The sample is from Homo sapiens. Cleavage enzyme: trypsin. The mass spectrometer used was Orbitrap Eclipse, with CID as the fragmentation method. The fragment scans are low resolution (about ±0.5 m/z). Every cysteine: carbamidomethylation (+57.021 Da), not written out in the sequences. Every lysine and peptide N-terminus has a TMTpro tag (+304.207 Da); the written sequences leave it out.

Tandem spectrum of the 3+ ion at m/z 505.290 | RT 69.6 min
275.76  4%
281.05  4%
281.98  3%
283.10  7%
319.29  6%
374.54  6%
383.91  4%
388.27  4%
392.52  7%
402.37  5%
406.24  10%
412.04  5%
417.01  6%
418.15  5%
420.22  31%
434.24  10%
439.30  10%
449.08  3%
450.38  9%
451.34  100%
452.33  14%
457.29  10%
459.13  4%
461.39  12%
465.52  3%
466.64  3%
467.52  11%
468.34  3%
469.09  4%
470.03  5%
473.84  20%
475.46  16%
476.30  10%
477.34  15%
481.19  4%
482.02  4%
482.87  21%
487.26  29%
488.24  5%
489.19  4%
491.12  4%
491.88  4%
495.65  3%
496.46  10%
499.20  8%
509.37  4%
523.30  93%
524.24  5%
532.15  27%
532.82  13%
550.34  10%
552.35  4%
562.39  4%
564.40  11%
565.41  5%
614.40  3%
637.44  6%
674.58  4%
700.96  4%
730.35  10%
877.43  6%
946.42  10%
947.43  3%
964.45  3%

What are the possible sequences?
DFYFSVK (confident, 99%)

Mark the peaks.
420.22 [b1+], 434.24 [y1-NH3+], 439.30 [b4++], 451.34 [y1+], 452.33 [y1+ iso1], 473.84 [b5-H2O++], 482.87 [b5++], 523.30 [b6-H2O++], 532.15 [b6++], 550.34 [y2+], 637.44 [y3+], 730.35 [b3+], 877.43 [b4+], 946.42 [b5-H2O+], 964.45 [b5+]

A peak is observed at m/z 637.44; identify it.
Assignment for m/z 637.44: y3+, i.e. the last 3 residues (SVK), charge 1+.

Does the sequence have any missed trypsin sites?
No, none.

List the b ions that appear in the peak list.
b1, b3, b4, b5 and b6.